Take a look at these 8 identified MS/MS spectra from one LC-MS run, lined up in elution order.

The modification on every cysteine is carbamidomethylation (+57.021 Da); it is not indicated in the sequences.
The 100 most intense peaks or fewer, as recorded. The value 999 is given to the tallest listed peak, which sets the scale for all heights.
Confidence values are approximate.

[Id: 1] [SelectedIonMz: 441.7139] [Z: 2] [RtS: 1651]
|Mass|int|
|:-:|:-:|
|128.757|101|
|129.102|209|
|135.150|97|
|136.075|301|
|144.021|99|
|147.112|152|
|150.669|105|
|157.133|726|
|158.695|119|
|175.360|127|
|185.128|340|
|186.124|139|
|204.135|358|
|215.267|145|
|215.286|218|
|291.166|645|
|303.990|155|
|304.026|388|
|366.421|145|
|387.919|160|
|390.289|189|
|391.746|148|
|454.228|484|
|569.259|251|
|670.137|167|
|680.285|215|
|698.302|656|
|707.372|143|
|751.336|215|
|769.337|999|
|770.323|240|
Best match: LAEDYSGK, probability 0.99
Mods: none
Precursor mass error: +0.2 ppm
Fragment ions:
mz,ion
147.112,y1
204.135,y2
291.166,y3
454.228,y4
569.259,y5
698.302,y6
769.337,y7
185.128,b2
129.102,y1-H2O
186.124,y2-H2O
680.285,y6-H2O
751.336,y7-H2O
157.133,a2
136.075,immonium Y

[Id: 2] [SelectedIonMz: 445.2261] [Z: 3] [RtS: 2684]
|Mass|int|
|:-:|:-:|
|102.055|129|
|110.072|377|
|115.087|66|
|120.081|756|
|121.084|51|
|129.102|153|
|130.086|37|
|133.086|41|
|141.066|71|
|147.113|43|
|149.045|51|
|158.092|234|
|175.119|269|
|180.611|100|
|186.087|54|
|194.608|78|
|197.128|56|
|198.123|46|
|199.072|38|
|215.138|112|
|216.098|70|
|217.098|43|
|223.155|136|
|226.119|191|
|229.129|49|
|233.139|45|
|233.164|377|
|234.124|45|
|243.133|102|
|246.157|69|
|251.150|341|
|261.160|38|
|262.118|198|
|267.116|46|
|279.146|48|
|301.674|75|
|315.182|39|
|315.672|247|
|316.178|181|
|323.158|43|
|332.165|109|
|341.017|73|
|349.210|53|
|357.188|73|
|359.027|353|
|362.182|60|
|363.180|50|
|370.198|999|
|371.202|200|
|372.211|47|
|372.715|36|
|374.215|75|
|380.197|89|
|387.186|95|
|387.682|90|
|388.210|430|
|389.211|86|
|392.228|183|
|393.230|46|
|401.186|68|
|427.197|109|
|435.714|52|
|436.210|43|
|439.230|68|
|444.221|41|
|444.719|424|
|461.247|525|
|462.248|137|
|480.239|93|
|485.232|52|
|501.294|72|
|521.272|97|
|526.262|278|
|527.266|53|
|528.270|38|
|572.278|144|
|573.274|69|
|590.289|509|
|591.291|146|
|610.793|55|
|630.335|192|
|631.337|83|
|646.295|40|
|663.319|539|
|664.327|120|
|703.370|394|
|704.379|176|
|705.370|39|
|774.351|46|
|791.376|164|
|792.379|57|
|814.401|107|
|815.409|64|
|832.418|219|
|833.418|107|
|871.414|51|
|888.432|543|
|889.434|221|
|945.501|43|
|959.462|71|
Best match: LFNAPQHSYTR, probability 0.99
Mods: none
Precursor mass error: -0.8 ppm
Fragment ions:
mz,ion
175.119,y1
439.230,y3
526.262,y4
663.319,y5
332.165,y5^2
791.376,y6
888.432,y7
959.462,y8
480.239,y8^2
610.793,y10^2
261.160,b2
158.092,y1-NH3
646.295,y5-NH3
323.158,y5-H2O^2
774.351,y6-NH3
387.186,y6-H2O^2
387.682,y6-NH3^2
871.414,y7-NH3
435.714,y7-H2O^2
357.188,b3-H2O
233.164,a2
363.180,int(PQH)
110.072,immonium H
120.081,immonium F
121.084,immonium F iso1
527.266,y4 iso1
528.270,y4 iso2
664.327,y5 iso1
792.379,y6 iso1
889.434,y7 iso1
Probable co-eluting peptide: HIHIELESQAR (3+, m/z 444.91): y2 246.157, b2 251.150, y3 374.215, b3 388.210, y4 461.247, b4 501.294, y5 590.289, b5 630.335, y6 703.370, y7 832.418, y8 945.501

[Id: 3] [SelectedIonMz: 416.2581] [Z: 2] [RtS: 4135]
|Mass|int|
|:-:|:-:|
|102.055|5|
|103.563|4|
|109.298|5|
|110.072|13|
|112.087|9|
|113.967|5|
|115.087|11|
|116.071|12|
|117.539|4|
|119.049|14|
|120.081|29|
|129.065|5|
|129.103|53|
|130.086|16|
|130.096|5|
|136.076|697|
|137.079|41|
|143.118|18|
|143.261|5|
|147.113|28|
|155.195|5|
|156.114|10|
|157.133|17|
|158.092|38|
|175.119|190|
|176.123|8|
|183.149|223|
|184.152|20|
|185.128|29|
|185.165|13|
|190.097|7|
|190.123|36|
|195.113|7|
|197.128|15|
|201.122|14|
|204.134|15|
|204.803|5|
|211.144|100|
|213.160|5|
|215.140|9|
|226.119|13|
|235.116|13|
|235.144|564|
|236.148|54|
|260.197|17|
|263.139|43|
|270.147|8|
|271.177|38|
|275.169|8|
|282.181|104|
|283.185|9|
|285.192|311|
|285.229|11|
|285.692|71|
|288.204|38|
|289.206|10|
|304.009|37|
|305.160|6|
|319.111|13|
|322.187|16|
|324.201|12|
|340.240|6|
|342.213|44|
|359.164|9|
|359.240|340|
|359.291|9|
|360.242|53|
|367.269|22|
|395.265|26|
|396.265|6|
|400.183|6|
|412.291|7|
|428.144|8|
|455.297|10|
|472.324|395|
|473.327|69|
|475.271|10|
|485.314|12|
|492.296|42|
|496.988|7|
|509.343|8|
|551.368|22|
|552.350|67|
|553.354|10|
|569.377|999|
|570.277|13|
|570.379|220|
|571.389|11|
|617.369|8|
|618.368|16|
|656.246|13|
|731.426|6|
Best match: YVPLALR, probability 0.99
Mods: none
Precursor mass error: +0.3 ppm
Fragment ions:
mz,ion
175.119,y1
288.204,y2
359.240,y3
472.324,y4
569.377,y5
285.192,y5^2
263.139,b2
158.092,y1-NH3
271.177,y2-NH3
342.213,y3-NH3
455.297,y4-NH3
552.350,y5-NH3
235.144,a2
157.133,int(LA-CO)
183.149,int(PL-CO)
185.128,int(LA)
197.128,int(VP)
211.144,int(PL)
282.181,int(PLA)
395.265,int(PLAL)
112.087,immonium R-NH3
136.076,immonium Y
137.079,immonium Y iso1
176.123,y1 iso1
184.152,int(PL-CO) iso1
236.148,a2 iso1
283.185,int(PLA) iso1
285.692,y5^2 iso1
289.206,y2 iso1
360.242,y3 iso1
396.265,int(PLAL) iso1
473.327,y4 iso1
553.354,y5-NH3 iso1
570.379,y5 iso1

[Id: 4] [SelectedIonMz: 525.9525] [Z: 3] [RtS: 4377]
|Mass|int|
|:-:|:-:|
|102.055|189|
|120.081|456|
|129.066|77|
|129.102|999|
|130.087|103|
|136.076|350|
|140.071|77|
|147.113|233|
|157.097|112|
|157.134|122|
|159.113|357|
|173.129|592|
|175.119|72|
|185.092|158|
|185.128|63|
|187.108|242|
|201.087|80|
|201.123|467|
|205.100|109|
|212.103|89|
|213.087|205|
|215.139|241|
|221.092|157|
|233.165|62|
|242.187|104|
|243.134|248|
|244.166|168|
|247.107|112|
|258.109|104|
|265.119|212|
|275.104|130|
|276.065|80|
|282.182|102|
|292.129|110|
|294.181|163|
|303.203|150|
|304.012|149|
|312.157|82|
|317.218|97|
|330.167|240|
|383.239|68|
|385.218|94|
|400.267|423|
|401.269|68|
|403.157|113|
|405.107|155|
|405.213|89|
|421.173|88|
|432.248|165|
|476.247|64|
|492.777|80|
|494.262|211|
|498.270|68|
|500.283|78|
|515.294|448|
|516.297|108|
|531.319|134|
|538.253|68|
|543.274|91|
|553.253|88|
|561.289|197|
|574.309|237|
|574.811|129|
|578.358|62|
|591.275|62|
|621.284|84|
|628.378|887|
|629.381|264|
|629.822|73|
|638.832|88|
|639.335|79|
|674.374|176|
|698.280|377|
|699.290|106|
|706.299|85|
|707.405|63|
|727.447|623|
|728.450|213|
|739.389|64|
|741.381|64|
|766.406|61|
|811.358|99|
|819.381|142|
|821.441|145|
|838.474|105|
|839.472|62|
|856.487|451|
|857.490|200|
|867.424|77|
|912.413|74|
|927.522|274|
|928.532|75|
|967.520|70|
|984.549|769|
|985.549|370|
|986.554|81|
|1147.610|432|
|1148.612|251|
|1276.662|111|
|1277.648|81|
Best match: VSLEYGAEVIDRPK, probability 0.99
Mods: none
Precursor mass error: +3.3 ppm
Fragment ions:
mz,ion
147.113,y1
244.166,y2
400.267,y3
515.294,y4
628.378,y5
727.447,y6
856.487,y7
927.522,y8
984.549,y9
492.777,y9^2
1147.610,y10
574.309,y10^2
1276.662,y11
638.832,y11^2
187.108,b2
129.102,y1-H2O
130.087,y1-NH3
383.239,y3-NH3
498.270,y4-NH3
838.474,y7-H2O
967.520,y9-NH3
629.822,y11-H2O^2
282.182,b3-H2O
159.113,a2
129.066,int(GA)
173.129,int(SL-CO)
201.087,int(AE)
201.123,int(SL)
215.139,int(LE-CO)
221.092,int(YG)
243.134,int(LE)
258.109,int(GAE)
292.129,int(YGA)
312.157,int(SLE-H2O)
330.167,int(SLE)
385.218,int(IDR)
421.173,int(EYGA)
102.055,immonium E
136.076,immonium Y
401.269,y3 iso1
516.297,y4 iso1
574.811,y10^2 iso1
629.381,y5 iso1
639.335,y11^2 iso1
728.450,y6 iso1
839.472,y7-H2O iso1
857.490,y7 iso1
928.532,y8 iso1
985.549,y9 iso1
986.554,y9 iso2
1148.612,y10 iso1

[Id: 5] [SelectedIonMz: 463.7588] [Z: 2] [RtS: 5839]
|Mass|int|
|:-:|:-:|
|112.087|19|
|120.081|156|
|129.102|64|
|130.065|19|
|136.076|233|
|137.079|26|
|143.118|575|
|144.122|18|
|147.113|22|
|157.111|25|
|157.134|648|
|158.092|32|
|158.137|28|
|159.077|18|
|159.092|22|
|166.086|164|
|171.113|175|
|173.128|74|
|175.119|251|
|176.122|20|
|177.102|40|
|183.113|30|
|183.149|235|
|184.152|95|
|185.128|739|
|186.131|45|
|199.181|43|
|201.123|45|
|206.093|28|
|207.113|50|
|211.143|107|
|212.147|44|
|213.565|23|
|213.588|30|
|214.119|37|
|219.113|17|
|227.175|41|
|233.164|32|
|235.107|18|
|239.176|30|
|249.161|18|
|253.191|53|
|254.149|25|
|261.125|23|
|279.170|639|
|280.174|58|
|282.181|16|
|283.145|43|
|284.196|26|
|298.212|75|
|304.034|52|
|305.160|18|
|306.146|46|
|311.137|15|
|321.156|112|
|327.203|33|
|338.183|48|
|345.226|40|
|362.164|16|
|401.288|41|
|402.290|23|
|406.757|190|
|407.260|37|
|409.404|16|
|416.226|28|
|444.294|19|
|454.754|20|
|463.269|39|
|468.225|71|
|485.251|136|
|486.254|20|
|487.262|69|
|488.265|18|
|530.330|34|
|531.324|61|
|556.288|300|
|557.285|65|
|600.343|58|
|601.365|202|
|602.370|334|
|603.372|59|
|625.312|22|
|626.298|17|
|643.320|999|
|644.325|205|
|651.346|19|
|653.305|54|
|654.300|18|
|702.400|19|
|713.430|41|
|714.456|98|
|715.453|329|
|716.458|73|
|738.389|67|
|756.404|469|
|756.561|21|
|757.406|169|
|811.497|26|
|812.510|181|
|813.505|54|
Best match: GLLSAFYR, probability 0.99
Mods: none
Precursor mass error: +1.0 ppm
Fragment ions:
mz,ion
175.119,y1
338.183,y2
485.251,y3
556.288,y4
643.320,y5
756.404,y6
171.113,b2
284.196,b3
158.092,y1-NH3
321.156,y2-NH3
468.225,y3-NH3
625.312,y5-H2O
626.298,y5-NH3
738.389,y6-H2O
143.118,a2
454.754,precursor-H2O^2
306.146,int(SAF)
112.087,immonium R-NH3
120.081,immonium F
136.076,immonium Y
137.079,immonium Y iso1
144.122,a2 iso1
176.122,y1 iso1
486.254,y3 iso1
644.325,y5 iso1
757.406,y6 iso1
Probable co-eluting peptide: IPLAELIR (2+, m/z 462.80): b2 211.143, y3 401.288, y4 530.330, y5 601.365, y6 714.456

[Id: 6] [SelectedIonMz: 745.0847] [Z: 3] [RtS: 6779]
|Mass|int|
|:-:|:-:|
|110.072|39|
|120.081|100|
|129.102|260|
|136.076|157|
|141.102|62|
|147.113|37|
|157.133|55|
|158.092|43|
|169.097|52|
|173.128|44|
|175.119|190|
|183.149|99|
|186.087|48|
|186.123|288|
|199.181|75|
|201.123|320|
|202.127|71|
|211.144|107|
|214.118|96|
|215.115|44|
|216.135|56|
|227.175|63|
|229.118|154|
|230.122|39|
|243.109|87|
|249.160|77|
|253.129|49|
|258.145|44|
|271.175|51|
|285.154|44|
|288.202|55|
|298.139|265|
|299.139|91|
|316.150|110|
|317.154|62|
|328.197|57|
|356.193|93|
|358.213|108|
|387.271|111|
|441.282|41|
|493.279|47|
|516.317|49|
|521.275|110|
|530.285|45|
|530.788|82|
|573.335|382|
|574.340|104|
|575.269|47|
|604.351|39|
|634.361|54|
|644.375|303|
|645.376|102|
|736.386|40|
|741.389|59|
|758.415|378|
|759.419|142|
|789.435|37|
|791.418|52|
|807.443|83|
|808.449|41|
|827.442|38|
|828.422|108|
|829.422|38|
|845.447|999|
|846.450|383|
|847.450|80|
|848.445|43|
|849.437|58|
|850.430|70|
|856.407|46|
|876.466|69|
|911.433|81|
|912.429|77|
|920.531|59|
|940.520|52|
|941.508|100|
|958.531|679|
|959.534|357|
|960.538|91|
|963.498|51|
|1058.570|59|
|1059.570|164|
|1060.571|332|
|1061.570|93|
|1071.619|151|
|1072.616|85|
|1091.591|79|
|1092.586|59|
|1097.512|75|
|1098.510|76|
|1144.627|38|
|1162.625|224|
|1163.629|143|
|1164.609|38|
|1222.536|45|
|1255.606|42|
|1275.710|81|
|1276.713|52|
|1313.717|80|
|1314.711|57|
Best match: ASKPLFYIGGGAILSNAGEVIR, probability 0.99
Mods: none
Precursor mass error: +2.5 ppm
Fragment ions:
mz,ion
175.119,y1
288.202,y2
387.271,y3
516.317,y4
573.335,y5
758.415,y7
845.447,y8
958.531,y9
1071.619,y10
1313.717,y14
249.160,b5^2
644.375,b6
807.443,b7
920.531,b8
1091.591,b11
1162.625,b12
1275.710,b13
158.092,y1-NH3
271.175,y2-NH3
741.389,y7-NH3
827.442,y8-H2O
828.422,y8-NH3
940.520,y9-H2O
941.508,y9-NH3
789.435,b7-H2O
173.128,int(LS-CO)
183.149,int(PL-CO)
186.087,int(NA)
199.181,int(IL-CO)
201.123,int(LS)
211.144,int(PL)
216.135,int(SK)
227.175,int(IL)
229.118,int(EV)
243.109,int(NAG)
285.154,int(IGGG)
358.213,int(PLF)
521.275,int(PLFY)
634.361,int(PLFYI)
120.081,immonium F
136.076,immonium Y
202.127,int(LS) iso1
230.122,int(EV) iso1
574.340,y5 iso1
645.376,b6 iso1
759.419,y7 iso1
808.449,b7 iso1
829.422,y8-NH3 iso1
846.450,y8 iso1
847.450,y8 iso2
959.534,y9 iso1
960.538,y9 iso2
1072.616,y10 iso1
1092.586,b11 iso1
1163.629,b12 iso1
1276.713,b13 iso1
1314.711,y14 iso1

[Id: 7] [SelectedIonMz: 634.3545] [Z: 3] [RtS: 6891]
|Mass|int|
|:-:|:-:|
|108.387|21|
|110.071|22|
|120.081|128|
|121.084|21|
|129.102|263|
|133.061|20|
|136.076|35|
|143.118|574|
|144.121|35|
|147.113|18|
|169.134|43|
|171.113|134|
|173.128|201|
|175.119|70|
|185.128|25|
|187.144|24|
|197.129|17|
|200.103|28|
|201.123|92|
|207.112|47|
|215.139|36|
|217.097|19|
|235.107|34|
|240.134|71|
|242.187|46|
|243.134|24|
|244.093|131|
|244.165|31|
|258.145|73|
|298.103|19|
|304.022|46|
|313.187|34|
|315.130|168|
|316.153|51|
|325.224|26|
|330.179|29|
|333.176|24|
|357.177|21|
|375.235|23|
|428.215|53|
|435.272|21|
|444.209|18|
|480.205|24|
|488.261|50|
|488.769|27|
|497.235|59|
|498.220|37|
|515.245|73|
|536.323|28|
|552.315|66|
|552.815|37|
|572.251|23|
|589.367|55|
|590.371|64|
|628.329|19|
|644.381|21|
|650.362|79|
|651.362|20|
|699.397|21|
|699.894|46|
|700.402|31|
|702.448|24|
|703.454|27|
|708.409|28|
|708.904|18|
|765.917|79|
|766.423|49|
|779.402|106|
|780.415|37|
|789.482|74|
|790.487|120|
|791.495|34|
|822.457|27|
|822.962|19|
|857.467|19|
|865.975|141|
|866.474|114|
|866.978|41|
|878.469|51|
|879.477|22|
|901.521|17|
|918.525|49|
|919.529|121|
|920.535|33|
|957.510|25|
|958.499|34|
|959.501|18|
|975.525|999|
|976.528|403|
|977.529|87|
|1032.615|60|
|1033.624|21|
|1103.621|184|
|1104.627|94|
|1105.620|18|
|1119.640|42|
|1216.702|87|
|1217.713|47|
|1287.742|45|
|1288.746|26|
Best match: GISLDQALKPVENTFLR, probability 0.99
Mods: none
Precursor mass error: -0.1 ppm
Fragment ions:
mz,ion
175.119,y1
435.272,y3
536.323,y4
650.362,y5
779.402,y6
878.469,y7
975.525,y8
488.261,y8^2
1103.621,y9
552.315,y9^2
1216.702,y10
1287.742,y11
644.381,y11^2
708.409,y12^2
765.917,y13^2
822.457,y14^2
865.975,y15^2
171.113,b2
258.145,b3
957.510,y8-H2O
958.499,y8-NH3
699.397,y12-H2O^2
699.894,y12-NH3^2
857.467,y15-NH3^2
240.134,b3-H2O
143.118,a2
169.134,int(PV-CO)
173.128,int(IS-CO)
185.128,int(AL)
197.129,int(PV)
200.103,int(QA)
201.123,int(IS)
242.187,int(LK)
244.093,int(DQ)
313.187,int(QAL)
315.130,int(DQA)
325.224,int(KPV)
357.177,int(LDQ)
428.215,int(LDQA)
444.209,int(SLDQ)
120.081,immonium F
121.084,immonium F iso1
144.121,a2 iso1
552.815,y9^2 iso1
651.362,y5 iso1
700.402,y12-NH3^2 iso1
766.423,y13^2 iso1
822.962,y14^2 iso1
866.474,y15^2 iso1
866.978,y15^2 iso2
879.477,y7 iso1
959.501,y8-NH3 iso1
976.528,y8 iso1
977.529,y8 iso2
1104.627,y9 iso1
1217.713,y10 iso1
1288.746,y11 iso1

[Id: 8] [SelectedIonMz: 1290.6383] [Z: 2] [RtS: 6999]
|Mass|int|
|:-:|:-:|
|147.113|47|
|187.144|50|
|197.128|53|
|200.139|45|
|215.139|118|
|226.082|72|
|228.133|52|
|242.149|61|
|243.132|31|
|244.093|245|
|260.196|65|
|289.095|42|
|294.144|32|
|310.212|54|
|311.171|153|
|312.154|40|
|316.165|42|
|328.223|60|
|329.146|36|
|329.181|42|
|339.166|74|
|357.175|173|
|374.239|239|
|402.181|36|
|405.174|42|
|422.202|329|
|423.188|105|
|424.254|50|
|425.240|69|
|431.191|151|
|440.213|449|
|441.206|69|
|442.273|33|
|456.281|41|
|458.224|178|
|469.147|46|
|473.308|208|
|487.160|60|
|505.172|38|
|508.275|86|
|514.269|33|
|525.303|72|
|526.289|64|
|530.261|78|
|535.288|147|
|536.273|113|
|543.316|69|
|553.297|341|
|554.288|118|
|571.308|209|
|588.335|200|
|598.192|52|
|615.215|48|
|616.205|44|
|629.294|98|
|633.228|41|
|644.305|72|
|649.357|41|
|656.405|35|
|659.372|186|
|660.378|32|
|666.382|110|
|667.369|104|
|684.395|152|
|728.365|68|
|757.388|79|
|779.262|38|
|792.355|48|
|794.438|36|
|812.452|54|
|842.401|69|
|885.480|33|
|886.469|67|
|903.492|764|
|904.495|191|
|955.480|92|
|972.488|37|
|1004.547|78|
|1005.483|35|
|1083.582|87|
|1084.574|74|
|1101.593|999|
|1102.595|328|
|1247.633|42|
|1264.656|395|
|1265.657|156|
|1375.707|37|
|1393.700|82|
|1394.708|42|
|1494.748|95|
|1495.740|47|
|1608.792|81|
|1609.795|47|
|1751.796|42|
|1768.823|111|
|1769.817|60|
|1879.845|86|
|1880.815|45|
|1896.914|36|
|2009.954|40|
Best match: ENITLLQCNTEYPTPFADVNLK, probability 0.99
Mods: only the fixed ones
Precursor mass error: +1.7 ppm
Fragment ions:
mz,ion
147.113,y1
260.196,y2
374.239,y3
473.308,y4
588.335,y5
659.372,y6
903.492,y8
1004.547,y9
1101.593,y10
1264.656,y11
1393.700,y12
1494.748,y13
1608.792,y14
1768.823,y15
2009.954,y17
1005.483,y17^2
244.093,b2
357.175,b3
458.224,b4
571.308,b5
684.395,b6
812.452,b7
972.488,b8
456.281,y4-NH3
885.480,y8-H2O
886.469,y8-NH3
1083.582,y10-H2O
1247.633,y11-NH3
1751.796,y15-NH3
1879.845,y16-NH3
226.082,b2-H2O
339.166,b3-H2O
440.213,b4-H2O
553.297,b5-H2O
554.288,b5-NH3
666.382,b6-H2O
667.369,b6-NH3
794.438,b7-H2O
329.181,a3
543.316,a5
187.144,int(IT-CO)
197.128,int(IT-H2O)
200.139,int(NI-CO)
215.139,int(IT)
228.133,int(NI)
242.149,int(LQ)
289.095,int(QC)
310.212,int(ITL-H2O)
316.165,int(PFA)
328.223,int(ITL)
329.146,int(DVN)
402.181,int(LQC)
431.191,int(PFAD)
505.172,int(CNTE)
514.269,int(PTPFA)
530.261,int(PFADV)
629.294,int(PTPFAD)
644.305,int(PFADVN)
660.378,y6 iso1
904.495,y8 iso1
1102.595,y10 iso1
1265.657,y11 iso1
1394.708,y12 iso1
1495.740,y13 iso1
1609.795,y14 iso1
1769.817,y15 iso1

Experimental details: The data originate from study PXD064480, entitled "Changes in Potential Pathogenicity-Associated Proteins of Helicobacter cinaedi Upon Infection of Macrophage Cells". Taxon: Helicobacter cinaedi CCUG 18818 = ATCC BAA-847. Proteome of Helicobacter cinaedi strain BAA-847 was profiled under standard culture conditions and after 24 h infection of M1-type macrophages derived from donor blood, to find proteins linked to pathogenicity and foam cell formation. Protein digestion was performed with trypsin. Spectra were acquired on Q Exactive HF.